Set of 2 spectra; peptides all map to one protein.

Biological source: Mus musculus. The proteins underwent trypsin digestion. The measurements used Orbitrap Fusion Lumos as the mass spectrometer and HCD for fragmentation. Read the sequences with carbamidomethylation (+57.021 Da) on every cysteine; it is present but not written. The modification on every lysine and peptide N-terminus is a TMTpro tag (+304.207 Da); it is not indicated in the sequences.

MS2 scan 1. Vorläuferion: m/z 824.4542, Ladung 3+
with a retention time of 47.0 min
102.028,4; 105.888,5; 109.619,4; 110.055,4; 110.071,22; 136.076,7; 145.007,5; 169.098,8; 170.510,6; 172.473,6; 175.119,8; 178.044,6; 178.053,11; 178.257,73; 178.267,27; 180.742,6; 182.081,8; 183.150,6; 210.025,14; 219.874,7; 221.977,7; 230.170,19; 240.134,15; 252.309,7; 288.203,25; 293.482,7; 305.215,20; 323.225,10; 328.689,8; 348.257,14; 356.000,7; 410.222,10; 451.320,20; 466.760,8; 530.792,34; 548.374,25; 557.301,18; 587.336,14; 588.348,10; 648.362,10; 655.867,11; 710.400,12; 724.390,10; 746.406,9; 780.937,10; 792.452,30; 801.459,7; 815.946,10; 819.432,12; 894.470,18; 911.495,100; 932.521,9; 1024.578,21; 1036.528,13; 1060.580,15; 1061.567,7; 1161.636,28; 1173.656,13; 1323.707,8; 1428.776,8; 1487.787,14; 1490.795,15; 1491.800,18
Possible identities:
  DHVYLQLHHLPPEQLATR (99%)
Ions assigned:
- imm H, 110.071
- imm Y, 136.076
- y1, 175.119
- whole tag, 305.215
- b3²⁺, 328.689
- b4²⁺, 410.222
- b5²⁺, 466.760
- b6²⁺, 530.792
- b2, 557.301
- b7²⁺, 587.336
- y5, 588.348
- b8²⁺, 655.867
- b9²⁺, 724.390
- b10²⁺, 780.937
- b4, 819.432
- y8-NH3, 894.470
- y8, 911.495
- b5, 932.521
- y9, 1024.578
- b6, 1060.580
- y10, 1161.636
- b7, 1173.656

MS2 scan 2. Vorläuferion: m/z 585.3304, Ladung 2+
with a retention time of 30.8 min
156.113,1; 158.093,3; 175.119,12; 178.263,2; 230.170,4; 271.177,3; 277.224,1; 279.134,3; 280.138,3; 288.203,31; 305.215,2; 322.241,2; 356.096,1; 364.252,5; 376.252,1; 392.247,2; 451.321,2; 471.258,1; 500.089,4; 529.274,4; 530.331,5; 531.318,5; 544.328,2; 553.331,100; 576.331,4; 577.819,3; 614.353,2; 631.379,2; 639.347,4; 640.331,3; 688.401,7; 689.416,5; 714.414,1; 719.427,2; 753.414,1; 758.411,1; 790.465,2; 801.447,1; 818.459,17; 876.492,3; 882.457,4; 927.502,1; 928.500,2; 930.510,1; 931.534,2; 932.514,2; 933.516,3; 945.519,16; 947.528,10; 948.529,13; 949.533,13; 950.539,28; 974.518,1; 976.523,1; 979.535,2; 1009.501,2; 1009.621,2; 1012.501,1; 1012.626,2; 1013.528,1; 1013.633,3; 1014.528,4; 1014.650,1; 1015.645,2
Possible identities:
  SM[+15.9949]TLEIR (99%)
Ions assigned:
- y1-NH3, 158.093
- y1, 175.119
- y2-NH3, 271.177
- y2, 288.203
- whole tag, 305.215
- a1, 364.252
- b1, 392.247
- y4, 530.331
- precursor-CH4SO²⁺, 553.331
- precursor-H2O²⁺, 576.331
- y5-NH3, 614.353
- y5, 631.379
- b3, 640.331
- b4-CH4SO, 689.416
- y6-CH4SO, 714.414
- b4, 753.414
- b5-CH4SO, 818.459
- b5, 882.457

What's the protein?
Succinate dehydrogenase [ubiquinone] flavoprotein subunit, mitochondrial (Sdha, Q8K2B3).

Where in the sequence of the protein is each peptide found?
SMTLEIR (346-352), DHVYLQLHHLPPEQLATR (362-379).

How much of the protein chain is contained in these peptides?
25/664 residues (4%).